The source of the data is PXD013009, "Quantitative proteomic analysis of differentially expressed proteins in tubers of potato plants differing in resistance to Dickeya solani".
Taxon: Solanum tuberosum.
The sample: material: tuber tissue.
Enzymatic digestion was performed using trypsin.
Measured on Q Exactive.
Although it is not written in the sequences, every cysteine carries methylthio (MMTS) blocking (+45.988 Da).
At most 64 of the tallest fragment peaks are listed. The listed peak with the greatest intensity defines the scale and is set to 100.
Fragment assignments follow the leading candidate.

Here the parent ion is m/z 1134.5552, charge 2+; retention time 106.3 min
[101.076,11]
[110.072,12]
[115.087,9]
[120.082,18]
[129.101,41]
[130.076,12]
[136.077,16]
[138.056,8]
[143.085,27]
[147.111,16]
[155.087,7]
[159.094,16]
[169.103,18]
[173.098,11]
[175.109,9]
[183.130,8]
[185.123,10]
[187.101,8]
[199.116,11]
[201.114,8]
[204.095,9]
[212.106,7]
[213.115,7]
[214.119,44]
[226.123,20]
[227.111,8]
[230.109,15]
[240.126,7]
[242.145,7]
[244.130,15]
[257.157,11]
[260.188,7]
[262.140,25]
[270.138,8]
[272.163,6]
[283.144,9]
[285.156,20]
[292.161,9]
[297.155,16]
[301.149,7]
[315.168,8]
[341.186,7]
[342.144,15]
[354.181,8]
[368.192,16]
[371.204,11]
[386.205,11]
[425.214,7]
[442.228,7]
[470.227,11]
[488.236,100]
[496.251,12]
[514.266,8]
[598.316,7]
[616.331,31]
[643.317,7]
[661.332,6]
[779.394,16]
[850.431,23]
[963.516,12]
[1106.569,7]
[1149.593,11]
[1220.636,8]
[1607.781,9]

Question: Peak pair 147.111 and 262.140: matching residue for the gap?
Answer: Delta = 115.029; match: aspartate (D) (residue mass 115.027).

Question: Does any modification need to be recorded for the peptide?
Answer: No.

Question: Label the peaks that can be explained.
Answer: 147.111 [y1 +K]; 262.140 [y2 +D]; 488.236 [y4 +PE]; 616.331 [y5 +K]; 779.394 [y6 +Y]; 850.431 [y7 +A]; 963.516 [y8 +L]; 1149.593 [y9 +W]; 1220.636 [y10 +A]; 1607.781 [y14]; 214.119 [b3 +AAA]; 285.156 [b4 +A]; 386.205 [b5 +T]; 514.266 [b6 +Q]; 661.332 [b7 +F]; 244.130 [y2-H2O]; 470.227 [y4-H2O]; 598.316 [y5-H2O]; 368.192 [b5-H2O]; 496.251 [b6-H2O]; 643.317 [b7-H2O]; 115.087 [a2]; 301.149 [internal ATQ]; 315.168 [internal AAAT]; 120.082 [immonium F]; 136.077 [immonium Y]; 159.094 [immonium W]

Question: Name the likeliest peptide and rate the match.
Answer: AAAATQFGSGWAWLAYKPEDK
Reliability: 0.99
Also possible: none close

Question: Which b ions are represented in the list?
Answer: b3, b4, b5, b6 and b7.

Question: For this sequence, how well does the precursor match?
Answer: Theoretical m/z 1134.5578; mass error -2.3 ppm.